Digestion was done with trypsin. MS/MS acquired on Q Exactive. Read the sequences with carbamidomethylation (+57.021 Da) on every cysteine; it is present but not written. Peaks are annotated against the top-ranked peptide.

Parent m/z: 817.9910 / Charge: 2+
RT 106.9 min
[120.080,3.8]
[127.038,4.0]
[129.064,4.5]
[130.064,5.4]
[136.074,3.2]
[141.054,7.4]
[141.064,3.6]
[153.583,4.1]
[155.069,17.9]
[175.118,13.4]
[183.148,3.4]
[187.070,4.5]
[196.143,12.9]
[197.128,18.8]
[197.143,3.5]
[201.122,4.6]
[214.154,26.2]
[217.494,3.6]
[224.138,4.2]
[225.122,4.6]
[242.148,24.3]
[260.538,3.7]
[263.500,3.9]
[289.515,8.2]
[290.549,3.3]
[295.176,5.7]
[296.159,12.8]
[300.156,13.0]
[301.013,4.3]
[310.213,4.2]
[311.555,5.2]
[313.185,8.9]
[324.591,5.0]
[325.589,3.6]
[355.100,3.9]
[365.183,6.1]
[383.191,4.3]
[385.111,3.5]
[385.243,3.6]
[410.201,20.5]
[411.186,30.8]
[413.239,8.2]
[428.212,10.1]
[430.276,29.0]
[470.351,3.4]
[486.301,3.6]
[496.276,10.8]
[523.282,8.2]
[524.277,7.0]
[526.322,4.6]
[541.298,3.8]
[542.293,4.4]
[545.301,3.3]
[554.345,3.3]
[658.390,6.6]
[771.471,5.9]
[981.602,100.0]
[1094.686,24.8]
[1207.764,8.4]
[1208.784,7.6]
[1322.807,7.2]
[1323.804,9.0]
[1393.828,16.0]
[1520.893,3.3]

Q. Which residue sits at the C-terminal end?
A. Arginine, written R.

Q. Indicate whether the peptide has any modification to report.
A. No modification to report.

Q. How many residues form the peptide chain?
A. A total of 15 residues.

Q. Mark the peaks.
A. 175.12: y1, 187.07: int AD, 214.15: a2, 224.14: b2-H2O, 225.12: b2-NH3, 242.15: b2, 295.18: b3-H2O, 296.16: b3-NH3, 300.16: int LAD, 313.19: b3, 410.20: b4-H2O, 411.19: b4-NH3, 413.24: int LADI, 428.21: b4, 430.28: y4, 523.28: b5-H2O, 541.30: b5, 545.30: y5, 658.39: y6, 771.47: y7, 981.60: y9, 1094.69: y10, 1207.76: y11, 1322.81: y12, 1323.80: y12+i, 1393.83: y13

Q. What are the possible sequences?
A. QLADILPLLLDAIAR
Match probability: 99%
Alternatives: -

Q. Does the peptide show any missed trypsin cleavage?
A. No, none.

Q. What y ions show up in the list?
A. y1, y4, y5, y6, y7, y9, y10, y11, y12 and y13.